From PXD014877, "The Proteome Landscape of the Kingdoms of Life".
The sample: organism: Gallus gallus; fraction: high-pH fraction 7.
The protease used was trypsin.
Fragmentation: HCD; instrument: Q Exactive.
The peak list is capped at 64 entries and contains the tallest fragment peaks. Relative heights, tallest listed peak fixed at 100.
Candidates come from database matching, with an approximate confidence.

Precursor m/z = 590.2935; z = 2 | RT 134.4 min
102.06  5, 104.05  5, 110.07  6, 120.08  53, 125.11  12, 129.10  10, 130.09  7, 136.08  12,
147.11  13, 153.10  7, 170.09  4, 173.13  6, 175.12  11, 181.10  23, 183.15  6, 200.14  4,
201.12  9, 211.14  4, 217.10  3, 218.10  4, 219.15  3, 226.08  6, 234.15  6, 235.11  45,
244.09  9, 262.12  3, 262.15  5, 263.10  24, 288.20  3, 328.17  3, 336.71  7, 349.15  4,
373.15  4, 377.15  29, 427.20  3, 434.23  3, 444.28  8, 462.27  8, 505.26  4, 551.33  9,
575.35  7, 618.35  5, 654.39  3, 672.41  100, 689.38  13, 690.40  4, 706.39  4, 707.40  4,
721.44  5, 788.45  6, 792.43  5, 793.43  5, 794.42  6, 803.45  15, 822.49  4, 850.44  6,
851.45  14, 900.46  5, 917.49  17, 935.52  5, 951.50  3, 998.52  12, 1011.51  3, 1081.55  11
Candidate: DFNMPLTVSR
How sure: toss-up, 50%
Lower-ranked matches: DFNMPLSISR (long shot, 35%)
Precursor neutral mass: 1178.572 Da
What each peak is for the first candidate: 104.05 = M immonium; 120.08 = F immonium; 173.13 = internal TV-CO; 175.12 = y1; 183.15 = internal PL-CO; 201.12 = internal TV; 211.14 = internal PL; 235.11 = a2; 262.12 = internal FN; 262.15 = y2; 263.10 = b2; 336.71 = y6^2+; 349.15 = a3; 377.15 = b3; 462.27 = y4; 575.35 = y5; 654.39 = y6-H2O; 672.41 = y6; 803.45 = y7; 900.46 = y8-NH3; 917.49 = y8